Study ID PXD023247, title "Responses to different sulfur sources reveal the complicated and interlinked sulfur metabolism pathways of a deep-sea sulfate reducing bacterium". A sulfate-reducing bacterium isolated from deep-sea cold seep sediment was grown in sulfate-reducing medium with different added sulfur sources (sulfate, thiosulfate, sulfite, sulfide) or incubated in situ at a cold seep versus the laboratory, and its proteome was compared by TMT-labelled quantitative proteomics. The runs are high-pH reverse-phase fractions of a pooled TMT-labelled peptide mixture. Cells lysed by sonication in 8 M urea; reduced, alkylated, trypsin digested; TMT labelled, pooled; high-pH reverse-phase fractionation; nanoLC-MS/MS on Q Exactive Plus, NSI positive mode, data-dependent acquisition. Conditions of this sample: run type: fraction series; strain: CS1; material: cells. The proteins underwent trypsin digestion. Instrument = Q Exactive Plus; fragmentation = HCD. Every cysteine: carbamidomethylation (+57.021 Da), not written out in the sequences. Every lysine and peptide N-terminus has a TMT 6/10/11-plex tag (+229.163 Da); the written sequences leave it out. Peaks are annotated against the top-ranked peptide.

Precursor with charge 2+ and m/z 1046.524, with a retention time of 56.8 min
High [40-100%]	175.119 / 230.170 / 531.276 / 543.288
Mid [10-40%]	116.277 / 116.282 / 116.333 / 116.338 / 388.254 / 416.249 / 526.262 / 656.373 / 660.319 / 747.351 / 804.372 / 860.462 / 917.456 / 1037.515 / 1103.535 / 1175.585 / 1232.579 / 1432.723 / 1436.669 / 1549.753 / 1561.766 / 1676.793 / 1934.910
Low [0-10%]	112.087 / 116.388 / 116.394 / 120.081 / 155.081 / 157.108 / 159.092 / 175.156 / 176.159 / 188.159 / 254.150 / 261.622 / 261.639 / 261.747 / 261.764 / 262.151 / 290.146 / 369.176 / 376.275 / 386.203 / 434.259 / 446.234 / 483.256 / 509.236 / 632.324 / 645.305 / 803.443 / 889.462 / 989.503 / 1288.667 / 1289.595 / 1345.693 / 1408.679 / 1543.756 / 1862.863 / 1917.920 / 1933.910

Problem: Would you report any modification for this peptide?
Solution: The answer is no.

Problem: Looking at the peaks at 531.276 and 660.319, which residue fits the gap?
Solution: Spacing 129.043 -> glutamate (E), residue mass 129.043.

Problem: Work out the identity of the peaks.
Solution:
| m/z | ion |
|---|---|
| 112.087 | imm. R-NH3 |
| 120.081 | imm. F |
| 155.081 | int(PG) |
| 157.108 | y1-H2O |
| 159.092 | imm. W |
| 175.119 | y1 |
| 230.170 | whole tag |
| 254.150 | int(PGV) |
| 290.146 | y2 |
| 369.176 | int(PGVD) |
| 388.254 | a1 |
| 416.249 | b1 |
| 446.234 | y4 |
| 526.262 | y5-NH3 |
| 531.276 | b2 |
| 543.288 | y5 |
| 632.324 | a3 |
| 656.373 | y6 |
| 660.319 | b3 |
| 747.351 | b4 |
| 803.443 | y7 |
| 804.372 | b5 |
| 860.462 | y8 |
| 889.462 | a6 |
| 917.456 | b6 |
| 989.503 | y9 |
| 1037.515 | prec-H2O 2+ |
| 1103.535 | b7 |
| 1175.585 | y10 |
| 1232.579 | b8 |
| 1288.667 | y11 |
| 1289.595 | b9 |
| 1345.693 | y12 |
| 1408.679 | a10 |
| 1432.723 | y13 |
| 1436.669 | b10 |
| 1543.756 | y14-H2O |
| 1549.753 | b11 |
| 1561.766 | y14 |
| 1676.793 | y15 |
| 1917.920 | b15 |

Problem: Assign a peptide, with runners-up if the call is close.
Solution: WDESGIWEGFIPGVDR - 0.99

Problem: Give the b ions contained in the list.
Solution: b1, b2, b3, b4, b5, b6, b7, b8, b9, b10, b11 and b15.

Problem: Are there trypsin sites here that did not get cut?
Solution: There are none.